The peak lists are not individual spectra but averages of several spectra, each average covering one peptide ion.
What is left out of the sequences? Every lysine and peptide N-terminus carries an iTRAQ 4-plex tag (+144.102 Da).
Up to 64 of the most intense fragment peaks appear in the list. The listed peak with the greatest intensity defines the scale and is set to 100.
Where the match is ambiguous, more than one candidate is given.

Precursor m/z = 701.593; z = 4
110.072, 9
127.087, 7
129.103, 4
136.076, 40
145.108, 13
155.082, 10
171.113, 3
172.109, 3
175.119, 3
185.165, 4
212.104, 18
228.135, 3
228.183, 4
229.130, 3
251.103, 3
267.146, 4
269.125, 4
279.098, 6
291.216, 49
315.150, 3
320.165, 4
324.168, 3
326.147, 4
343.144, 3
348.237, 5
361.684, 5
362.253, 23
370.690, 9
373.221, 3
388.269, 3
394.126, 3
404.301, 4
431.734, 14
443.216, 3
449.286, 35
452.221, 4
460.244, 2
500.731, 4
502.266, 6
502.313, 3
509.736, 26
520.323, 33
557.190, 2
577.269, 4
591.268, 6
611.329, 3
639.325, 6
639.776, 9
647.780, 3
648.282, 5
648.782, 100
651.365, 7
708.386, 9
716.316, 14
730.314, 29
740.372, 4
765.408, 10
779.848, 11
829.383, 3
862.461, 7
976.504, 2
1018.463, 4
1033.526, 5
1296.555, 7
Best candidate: VEEHTYDYDYVVIGGGPGGMASAK [almost certain]
Modified residues: only the fixed ones
Calculated mass: 2802.3414 Da
Bonds covered: 22 of 23
Protein: Thioredoxin reductase (TRXR, P61076)
Position in protein: 111-134
Residues the ladder does not order: V1-E2
Annotation: [(110.072, "imm(H)"), (127.087, "internal GP-CO"), (136.076, "imm(Y)"), (145.108, "tag ion"), (155.082, "internal GP"), (171.113, "internal IG"), (212.104, "internal GGP"), (228.135, "internal IGG"), (251.103, "internal YD-CO"), (269.125, "internal GGGP"), (279.098, "internal YD"), (291.216, "y1"), (320.165, "b4++"), (343.144, "internal PGGM"), (361.684, "b5-H2O++"), (362.253, "y2"), (370.690, "b5++"), (373.221, "b2"), (394.126, "internal DYD"), (431.734, "y8++"), (443.216, "b6-H2O++"), (449.286, "y3"), (452.221, "b6++"), (460.244, "y9++"), (500.731, "b7-H2O++"), (502.266, "b3"), (502.313, "y4-H2O"), (509.736, "b7++"), (520.323, "y4"), (557.190, "internal YDYD"), (591.268, "b8++"), (611.329, "a4"), (639.325, "b4"), (639.776, "b9-H2O++"), (648.782, "b9++"), (651.365, "y5"), (708.386, "y6"), (730.314, "b10++"), (740.372, "b5"), (765.408, "y7"), (779.848, "b11++"), (829.383, "b12++"), (862.461, "y8"), (976.504, "y10"), (1018.463, "b7"), (1033.526, "y11"), (1296.555, "b9")]

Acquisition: Sample origin: Plasmodium falciparum. Acquired with HCD fragmentation.